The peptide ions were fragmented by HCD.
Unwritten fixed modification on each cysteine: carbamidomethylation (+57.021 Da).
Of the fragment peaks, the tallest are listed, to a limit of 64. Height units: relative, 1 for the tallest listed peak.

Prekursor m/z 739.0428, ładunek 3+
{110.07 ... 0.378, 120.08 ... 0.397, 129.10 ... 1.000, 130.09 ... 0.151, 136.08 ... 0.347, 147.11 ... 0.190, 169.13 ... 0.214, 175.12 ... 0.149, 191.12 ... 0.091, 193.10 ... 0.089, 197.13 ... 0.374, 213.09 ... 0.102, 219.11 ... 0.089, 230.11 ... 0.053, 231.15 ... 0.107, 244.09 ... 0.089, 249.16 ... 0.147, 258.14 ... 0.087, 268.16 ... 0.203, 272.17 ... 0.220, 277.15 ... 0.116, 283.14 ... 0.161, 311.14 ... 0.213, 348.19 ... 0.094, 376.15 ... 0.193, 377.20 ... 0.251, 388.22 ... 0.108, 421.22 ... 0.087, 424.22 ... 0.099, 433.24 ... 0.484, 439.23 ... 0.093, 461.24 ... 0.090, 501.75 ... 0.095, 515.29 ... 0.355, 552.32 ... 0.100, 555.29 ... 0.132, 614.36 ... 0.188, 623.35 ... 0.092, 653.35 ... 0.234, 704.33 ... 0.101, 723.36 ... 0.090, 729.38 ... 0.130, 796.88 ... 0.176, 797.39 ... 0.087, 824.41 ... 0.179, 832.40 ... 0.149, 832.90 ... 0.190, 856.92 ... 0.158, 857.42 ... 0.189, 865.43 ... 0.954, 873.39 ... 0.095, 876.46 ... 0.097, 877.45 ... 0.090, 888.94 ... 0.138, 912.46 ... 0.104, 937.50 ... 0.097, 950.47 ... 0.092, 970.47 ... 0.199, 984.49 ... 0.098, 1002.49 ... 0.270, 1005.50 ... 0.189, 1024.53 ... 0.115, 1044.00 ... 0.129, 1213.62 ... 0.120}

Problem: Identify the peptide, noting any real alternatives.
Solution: KFYLAFENSLHPDYITEK
Confidence: 99%

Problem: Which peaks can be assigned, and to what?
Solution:
mz,ion
129.10,y(1)-H2O
865.43,y(7)
120.08,immonium F
110.07,immonium H
136.08,immonium Y
1002.49,y(8)
377.20,y(3)
653.35,y(5)
311.14,int(FY)
970.47,b(16)²⁺
376.15,int(PDY)
147.11,y(1)
832.90,y(14)²⁺ M+1
796.88,y(13)²⁺
283.14,int(FY-CO)
130.09,y(1)-NH3
832.40,y(14)²⁺
249.16,int(YL-CO)
888.94,y(15)²⁺
1044.00,y(17)²⁺
1213.62,b(10)
277.15,int(YL)
213.09,int(PD)
552.32,b(4)
424.22,int(FYL)
984.49,y(8)-H2O
501.75,y(8)²⁺
348.19,int(YLA)
439.23,b(3)
623.35,b(5)
191.12,int(AF-CO)
461.24,int(LAFE)
244.09,int(EN)
219.11,int(AF)
421.22,b(3)-H2O
258.14,y(2)-H2O

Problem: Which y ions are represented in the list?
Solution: y1, y3, y5, y7, y8, y13, y14, y15 and y17.

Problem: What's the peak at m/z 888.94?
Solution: The ion y(15)²⁺ gives the peak at m/z 888.94; it corresponds to the last 15 residues (LAFENSLHPDYITEK), charge 2+.

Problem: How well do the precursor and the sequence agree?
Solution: Against the calculated m/z of 739.0405, the error is +3.1 ppm.

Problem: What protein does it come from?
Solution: 3-galactosyl-N-acetylglucosaminide 4-alpha-L-fucosyltransferase FUT3 (FUT3, P21217), residues 242 to 259 (shared; other genes: 2).